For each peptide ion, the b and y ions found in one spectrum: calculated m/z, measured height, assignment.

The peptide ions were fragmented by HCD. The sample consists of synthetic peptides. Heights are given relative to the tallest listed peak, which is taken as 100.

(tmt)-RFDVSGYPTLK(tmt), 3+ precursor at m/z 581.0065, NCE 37
193.639;2 "b1(2+)", 267.173;1 "b2(2+)"
324.687;76 "b3(2+)", 344.234;34 "y4(2+)"
374.221;4 "b4(2+)", 376.276;59 "y1"
386.271;3 "b1", 417.737;13 "b5(2+)"
425.765;1 "y5(2+)", 446.248;52 "b6(2+)"
489.360;67 "y2", 527.780;41 "b7(2+)"
533.340;3 "b2", 576.306;8 "b8(2+)"
590.407;77 "y3", 626.830;7 "b9(2+)"
648.367;15 "b3", 683.372;2 "b10(2+)"
687.460;100 "y4", 747.435;5 "b4"
834.467;4 "b5", 850.524;3 "y5"
891.489;43 "b6", 907.545;3 "y6"
994.577;3 "y7", 1054.552;31 "b7"
1093.646;5 "y8", 1252.652;2 "b9"

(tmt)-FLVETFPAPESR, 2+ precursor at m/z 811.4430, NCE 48
175.119;34 "y1", 262.151;53 "y2"
377.239;100 "b1", 391.194;1 "y3"
488.246;16 "y4", 490.323;62 "b2"
559.283;4 "y5", 589.391;28 "b3"
656.336;15 "y6", 718.434;32 "b4"
803.405;5 "y7", 819.481;13 "b5"
904.452;5 "y8", 966.550;2 "b6"
1033.495;2 "y9", 1132.563;2 "y10"
1245.647;2 "y11"

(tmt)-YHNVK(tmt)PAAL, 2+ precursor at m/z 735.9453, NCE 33
371.229;10 "y4", 393.234;35 "b1"
530.292;17 "b2", 539.832;14 "y8(2+)"
550.834;100 "b5(2+)", 599.361;6 "b6(2+)"
634.879;38 "b7(2+)", 644.335;16 "b3"
670.398;45 "b8(2+)", 728.487;23 "y5"
743.404;16 "b4", 827.555;9 "y6"
941.598;14 "y7", 1078.657;17 "y8"
1100.662;6 "b5"

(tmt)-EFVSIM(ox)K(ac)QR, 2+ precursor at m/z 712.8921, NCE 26
175.119;61 "y1", 303.178;14 "y2"
359.213;100 "b1", 473.283;23 "y3"
506.281;56 "b2", 605.350;82 "b3"
692.382;46 "b4", 805.466;43 "b5"
820.435;35 "y6", 952.501;26 "b6"
1066.571;33 "y8"

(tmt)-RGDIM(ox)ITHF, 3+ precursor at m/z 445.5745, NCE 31
166.086;73 "y1", 279.664;100 "b3(2+)"
303.145;51 "y2", 336.206;30 "b4(2+)"
404.193;15 "y3", 409.723;99 "b5(2+)"
466.265;42 "b6(2+)", 516.789;72 "b7(2+)"
558.320;12 "b3", 585.319;14 "b8(2+)"
664.312;5 "y5", 671.404;6 "b4"
818.439;17 "b5", 931.523;7 "b6"
1032.571;10 "b7"

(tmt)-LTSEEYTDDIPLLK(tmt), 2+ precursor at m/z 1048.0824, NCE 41
343.254;69 "b1", 376.276;100 "y1"
444.302;35 "b2", 489.360;53 "y2"
531.334;19 "b3", 602.444;8 "y3"
660.377;36 "b4", 699.497;90 "y4"
789.419;44 "b5", 812.581;15 "y5"
927.608;5 "y6", 952.482;14 "b6"
1042.635;2 "y7", 1053.530;4 "b7"
1143.682;1 "y8", 1168.557;10 "b8"
1283.584;38 "b9", 1396.668;4 "b10"

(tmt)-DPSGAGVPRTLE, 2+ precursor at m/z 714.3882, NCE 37
148.060;1 "y1", 261.145;1 "y2"
345.197;49 "b1", 442.250;1 "b2"
529.282;1 "b3", 533.796;5 "b9(2+)"
584.320;3 "b10(2+)", 586.303;3 "b4"
615.346;9 "y5", 640.862;4 "b11(2+)"
657.341;4 "b5", 771.436;4 "y7"
813.430;24 "b7", 842.473;2 "y8"
899.495;6 "y9", 986.527;7 "y10"
1083.579;100 "y11"

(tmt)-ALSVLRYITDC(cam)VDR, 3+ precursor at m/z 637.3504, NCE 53
175.119;100 "y1", 290.146;8 "y2"
301.207;46 "b1", 389.214;5 "y3"
414.291;38 "b2", 435.292;13 "b6(2+)"
501.323;68 "b3", 516.824;3 "b7(2+)"
549.245;26 "y4", 600.392;24 "b4"
623.890;1 "b9(2+)", 664.272;3 "y5"
681.403;5 "b10(2+)", 713.476;7 "b5"
765.320;4 "y6", 878.404;2 "y7"
1041.467;2 "y8"

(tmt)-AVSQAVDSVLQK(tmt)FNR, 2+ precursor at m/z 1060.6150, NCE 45
175.119;11 "y1", 289.162;4 "y2"
301.207;100 "b1", 400.276;34 "b2"
436.230;6 "y3", 487.308;24 "b3"
610.869;3 "y8(2+)", 615.366;29 "b4"
686.403;17 "b5", 793.488;5 "y4"
900.499;17 "b7", 921.547;3 "y5"
987.531;9 "b8", 1034.631;6 "y6"
1086.599;3 "b9", 1199.683;3 "b10"
1220.731;30 "y8", 1327.742;2 "b11"
1335.758;4 "y9", 1505.864;3 "y11"
1720.954;2 "y13"